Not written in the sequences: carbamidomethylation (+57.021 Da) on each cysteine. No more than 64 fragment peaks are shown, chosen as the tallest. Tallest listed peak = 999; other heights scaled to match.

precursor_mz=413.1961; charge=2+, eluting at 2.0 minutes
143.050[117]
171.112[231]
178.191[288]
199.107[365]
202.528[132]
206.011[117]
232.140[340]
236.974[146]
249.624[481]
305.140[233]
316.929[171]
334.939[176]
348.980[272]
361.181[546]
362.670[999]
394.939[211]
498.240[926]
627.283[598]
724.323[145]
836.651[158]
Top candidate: TPEHEGR (confident)
Modifications: none
Monoisotopic mass: 824.3777 Da
Matched intensity: 71%
Bonds covered: 5 of 6
Assignments:
362.670 → y6++
498.240 → y4
627.283 → y5
361.181 → y3
249.624 → y4++
199.107 → b2
232.140 → y2
305.140 → y5-H2O++
171.112 → a2

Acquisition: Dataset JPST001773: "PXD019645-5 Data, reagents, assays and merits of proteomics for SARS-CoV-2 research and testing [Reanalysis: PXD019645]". Protein cleavage by trypsin. Instrument of acquisition: Orbitrap Fusion Lumos.